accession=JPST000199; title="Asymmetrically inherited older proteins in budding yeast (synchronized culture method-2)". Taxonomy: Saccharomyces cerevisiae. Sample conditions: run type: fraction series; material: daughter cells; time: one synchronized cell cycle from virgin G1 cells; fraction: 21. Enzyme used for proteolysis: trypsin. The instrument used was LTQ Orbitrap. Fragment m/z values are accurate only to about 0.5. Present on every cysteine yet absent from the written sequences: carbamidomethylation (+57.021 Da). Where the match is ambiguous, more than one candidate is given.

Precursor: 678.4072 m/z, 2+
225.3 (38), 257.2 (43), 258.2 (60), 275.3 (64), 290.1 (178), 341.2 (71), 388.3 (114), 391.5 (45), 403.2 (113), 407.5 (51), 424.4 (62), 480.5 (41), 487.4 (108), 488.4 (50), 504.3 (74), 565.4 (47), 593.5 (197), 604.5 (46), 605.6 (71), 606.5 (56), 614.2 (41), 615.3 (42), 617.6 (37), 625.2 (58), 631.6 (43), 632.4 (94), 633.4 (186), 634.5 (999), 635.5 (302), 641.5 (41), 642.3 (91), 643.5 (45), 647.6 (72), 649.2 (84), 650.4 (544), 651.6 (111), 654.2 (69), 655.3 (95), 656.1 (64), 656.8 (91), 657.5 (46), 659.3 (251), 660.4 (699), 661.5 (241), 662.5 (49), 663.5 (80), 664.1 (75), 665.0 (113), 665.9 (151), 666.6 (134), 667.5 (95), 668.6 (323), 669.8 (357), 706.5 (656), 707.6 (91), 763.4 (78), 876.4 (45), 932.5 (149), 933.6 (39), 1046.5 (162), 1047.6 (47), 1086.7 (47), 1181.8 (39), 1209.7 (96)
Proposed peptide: RIPIIIPENYK (prob. 99%)
PTMs: none
Calculated mass: 1354.7973 Da
Matched intensity: 35%
Backbone bonds with an ion: 7 of 10
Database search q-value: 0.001
Source protein: AP-3 complex subunit delta (APL5, Q08951)
Position in protein: 415-425
Precursor neutral mass: 1354.800 Da
Order taken from the database: R1-I2, P3-I4, P7-E8
Peak labels:
225.3 38 unassigned
257.2 43 unassigned
258.2 60 unassigned
275.3 64 unassigned
290.1 178 unassigned
341.2 71 unassigned
388.3 114 unassigned
391.5 45 unassigned
403.2 113 unassigned
407.5 51 unassigned
424.4 62 y3
480.5 41 b4
487.4 108 unassigned
488.4 50 unassigned
504.3 74 unassigned
565.4 47 a5
593.5 197 b5
604.5 46 unassigned
605.6 71 unassigned
606.5 56 unassigned
614.2 41 unassigned
615.3 42 unassigned
617.6 37 unassigned
625.2 58 unassigned
631.6 43 unassigned
632.4 94 y5-H2O
633.4 186 y5-NH3
634.5 999 unassigned
635.5 302 unassigned
641.5 41 unassigned
642.3 91 unassigned
643.5 45 unassigned
647.6 72 unassigned
649.2 84 unassigned
650.4 544 y5
651.6 111 y5 13C
654.2 69 unassigned
655.3 95 unassigned
656.1 64 unassigned
656.8 91 unassigned
657.5 46 unassigned
659.3 251 unassigned
660.4 699 unassigned
661.5 241 unassigned
662.5 49 unassigned
663.5 80 unassigned
664.1 75 unassigned
665.0 113 unassigned
665.9 151 unassigned
666.6 134 unassigned
667.5 95 unassigned
668.6 323 unassigned
669.8 357 precursor-H2O++
706.5 656 b6
707.6 91 b6 13C
763.4 78 y6
876.4 45 y7
932.5 149 b8
933.6 39 b8 13C
1046.5 162 b9
1047.6 47 b9 13C
1086.7 47 y9
1181.8 39 unassigned
1209.7 96 b10